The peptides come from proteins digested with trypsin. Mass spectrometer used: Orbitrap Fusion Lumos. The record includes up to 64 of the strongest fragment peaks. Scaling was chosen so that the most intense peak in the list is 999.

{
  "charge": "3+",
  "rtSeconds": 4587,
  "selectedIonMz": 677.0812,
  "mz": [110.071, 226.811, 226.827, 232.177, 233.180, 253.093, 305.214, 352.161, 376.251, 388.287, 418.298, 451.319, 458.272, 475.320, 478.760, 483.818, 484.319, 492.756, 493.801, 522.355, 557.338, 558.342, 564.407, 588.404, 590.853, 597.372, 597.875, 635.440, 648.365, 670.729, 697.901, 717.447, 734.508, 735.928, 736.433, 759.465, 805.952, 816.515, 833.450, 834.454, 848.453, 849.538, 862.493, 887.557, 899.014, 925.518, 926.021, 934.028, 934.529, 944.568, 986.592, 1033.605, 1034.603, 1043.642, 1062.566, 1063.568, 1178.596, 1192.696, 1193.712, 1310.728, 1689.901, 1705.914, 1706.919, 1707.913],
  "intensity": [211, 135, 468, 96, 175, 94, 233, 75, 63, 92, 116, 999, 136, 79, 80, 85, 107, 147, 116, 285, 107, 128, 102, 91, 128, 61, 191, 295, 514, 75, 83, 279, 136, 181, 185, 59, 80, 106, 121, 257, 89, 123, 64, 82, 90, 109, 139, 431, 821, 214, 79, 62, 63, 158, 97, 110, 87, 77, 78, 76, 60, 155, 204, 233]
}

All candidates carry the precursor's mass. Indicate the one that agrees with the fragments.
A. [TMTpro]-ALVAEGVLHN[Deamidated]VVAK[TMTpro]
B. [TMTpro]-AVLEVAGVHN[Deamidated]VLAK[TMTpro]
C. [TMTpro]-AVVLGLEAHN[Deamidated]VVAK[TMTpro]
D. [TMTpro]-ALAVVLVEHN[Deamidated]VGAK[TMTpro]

Candidate B: [TMTpro]-AVLEVAGVHN[Deamidated]VLAK[TMTpro].

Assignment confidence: confident
Peak labels:
- y1, 451.319
- y2, 522.355
- y3, 635.440
- y4, 734.508
- y5, 849.538
- y6, 986.592
- y6(2+), 493.801
- b1, 376.251
- b2, 475.320
- b3, 588.404
- b4, 717.447
- b5, 816.515
- b6, 887.557
- b7, 944.568
- b8, 1043.642
- b9(2+), 590.853
- b10(2+), 648.365
- b11(2+), 697.901
- internal VHN[Deamidated], 352.161
- imm. H, 110.071
- intact tag, 305.214